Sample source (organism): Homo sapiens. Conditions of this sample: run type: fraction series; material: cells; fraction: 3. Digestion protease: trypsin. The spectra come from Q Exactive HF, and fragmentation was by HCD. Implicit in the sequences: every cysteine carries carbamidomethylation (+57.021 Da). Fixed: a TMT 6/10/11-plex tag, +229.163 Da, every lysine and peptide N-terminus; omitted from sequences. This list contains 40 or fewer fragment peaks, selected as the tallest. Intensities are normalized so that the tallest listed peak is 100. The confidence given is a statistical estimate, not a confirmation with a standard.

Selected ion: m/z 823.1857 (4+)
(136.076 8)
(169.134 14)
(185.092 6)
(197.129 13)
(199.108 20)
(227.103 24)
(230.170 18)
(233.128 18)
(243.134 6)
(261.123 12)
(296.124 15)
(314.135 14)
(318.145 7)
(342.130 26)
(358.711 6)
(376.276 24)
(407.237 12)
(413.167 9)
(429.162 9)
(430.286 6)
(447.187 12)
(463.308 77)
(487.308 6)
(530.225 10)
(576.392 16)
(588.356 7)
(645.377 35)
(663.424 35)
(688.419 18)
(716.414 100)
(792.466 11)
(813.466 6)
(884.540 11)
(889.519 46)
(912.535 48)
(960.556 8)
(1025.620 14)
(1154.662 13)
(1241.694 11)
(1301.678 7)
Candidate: SLGTGAPVIESPYGETISPEDAPESISK
Confidence: 99%
Modified residues: only the fixed ones
Chemical formula: C139[13C]8H235N31[15N]2O51
Precursor mass error: +3.6 ppm
Share of listed intensity explained: 96%
Cleavages seen: 18 of 27
Source protein: Cleavage stimulation factor subunit 2 (CSTF2, P33240)
Position in protein: 103-130
Measured neutral mass: 3288.714 Da
Order taken from the database: S1-L2, P12-S18, P19-D21
Fragment assignments:
376.276,y1
463.308,y2
576.392,y3
663.424,y4
792.466,y5
889.519,y6
960.556,y7
1301.678,y10
430.286,b2
487.308,b3
588.356,b4
645.377,b5
716.414,b6
813.466,b7
912.535,b8
1025.620,b9
1154.662,b10
1241.694,b11
688.419,a6
884.540,a8
169.134,int(PV-CO)
185.092,int(SP)
197.129,int(PV)
199.108,int(PE-CO)
227.103,int(PE)
233.128,int(PY-CO)
243.134,int(IE)
261.123,int(PY)
296.124,int(ESP-H2O)
314.135,int(ESP)
318.145,int(PYG)
342.130,int(PED)
413.167,int(PEDA)
429.162,int(SPED)
447.187,int(PYGE)
136.076,imm. Y
230.170,tag ion